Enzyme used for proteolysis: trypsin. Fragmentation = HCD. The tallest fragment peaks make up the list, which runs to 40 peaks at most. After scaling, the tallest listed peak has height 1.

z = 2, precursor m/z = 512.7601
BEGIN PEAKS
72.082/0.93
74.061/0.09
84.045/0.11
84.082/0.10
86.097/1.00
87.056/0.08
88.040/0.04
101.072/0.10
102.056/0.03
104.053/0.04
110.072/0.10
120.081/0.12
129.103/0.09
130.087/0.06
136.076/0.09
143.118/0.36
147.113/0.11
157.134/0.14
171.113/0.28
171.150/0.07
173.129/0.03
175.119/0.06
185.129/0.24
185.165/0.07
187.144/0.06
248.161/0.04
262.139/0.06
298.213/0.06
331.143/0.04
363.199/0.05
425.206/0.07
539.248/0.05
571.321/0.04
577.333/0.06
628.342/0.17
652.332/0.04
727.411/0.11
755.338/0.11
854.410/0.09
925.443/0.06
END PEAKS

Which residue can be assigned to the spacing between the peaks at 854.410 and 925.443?
It works out to 71.033, which fits alanine (A) (residue mass 71.037).

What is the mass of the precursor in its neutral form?
Using (m/z − 1.00728) × 2, the mass is 1023.506 Da.

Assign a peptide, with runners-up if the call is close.
VAVCLNYDK [near certain, 99%]

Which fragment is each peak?
y1+ at 147.113, y2+ at 262.139, y3+ at 425.206, y4+ at 539.248, y5+ at 652.332, y6+ at 755.338, y7+ at 854.410, y8+ at 925.443, b2+ at 171.113, y1-H2O+ at 129.103, y1-NH3+ at 130.087, a2+ at 143.118, CLN internal at 331.143, imm V at 72.082, imm K-NH3 at 84.082, imm L/I at 86.097, imm N at 87.056, imm D at 88.040, imm Y at 136.076

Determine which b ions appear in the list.
b2.

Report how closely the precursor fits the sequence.
m/z calculated: 512.7602. Resulting error: -0.3 ppm.

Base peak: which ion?
m/z 86.097 = imm L/I; the immonium ion of leucine or isoleucine.